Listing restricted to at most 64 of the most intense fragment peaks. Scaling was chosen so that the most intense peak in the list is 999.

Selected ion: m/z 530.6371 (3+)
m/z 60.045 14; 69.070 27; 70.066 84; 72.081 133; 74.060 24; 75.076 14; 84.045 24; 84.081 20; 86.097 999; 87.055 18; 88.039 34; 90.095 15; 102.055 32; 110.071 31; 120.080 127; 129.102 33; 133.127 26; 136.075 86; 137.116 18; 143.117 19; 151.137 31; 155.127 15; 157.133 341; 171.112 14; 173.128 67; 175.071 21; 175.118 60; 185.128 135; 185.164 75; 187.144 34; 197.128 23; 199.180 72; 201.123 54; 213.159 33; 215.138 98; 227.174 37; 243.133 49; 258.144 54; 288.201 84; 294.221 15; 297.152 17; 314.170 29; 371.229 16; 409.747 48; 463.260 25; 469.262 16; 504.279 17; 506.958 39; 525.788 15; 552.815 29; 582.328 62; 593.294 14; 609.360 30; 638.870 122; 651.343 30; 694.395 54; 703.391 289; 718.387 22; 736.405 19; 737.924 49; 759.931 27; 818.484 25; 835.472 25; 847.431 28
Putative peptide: ALEILRKDFSELR, probability 99%
Modified residues: none | Elemental formula: C71H120N20O21 | Monoisotopic mass: 1588.8937 Da | Precursor mass error: -2.7 ppm | Share of listed intensity explained: 67% | Cleavages seen: 9 of 12 | Protein's organism: Homo sapiens | Measured neutral mass: 1588.889 Da | Order not fixed by the main ion series: R6-D8, S10-E11
Annotated peaks: 86.097 [imm(L/I)] | 157.133 [a2] | 703.391 [y11²⁺] | 185.128 [b2] | 120.080 [imm(F)] | 638.870 [y10²⁺] | 215.138 [internal LE-CO] | 288.201 [y2] | 199.180 [internal IL-CO] | 582.328 [y9²⁺] | 175.118 [y1] | 243.133 [internal LE] | 506.958 [y12³⁺] | 227.174 [internal IL] | 88.039 [imm(D)] | 102.055 [imm(E)] | 651.343 [y5] | 314.170 [b3] | 759.931 [y12²⁺] | 84.045 [imm(E-H2O)] | 84.081 [imm(K-NH3)] | 504.279 [y4] | 469.262 [y11³⁺] | 525.788 [y8²⁺] | 60.045 [imm(S)]

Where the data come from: This sample is of Homo sapiens origin. Sample details: strain: U2OS; material: cells; method: SILAC labelling, Q Exactive. Cleavage enzyme: trypsin. The spectra were recorded with HCD fragmentation.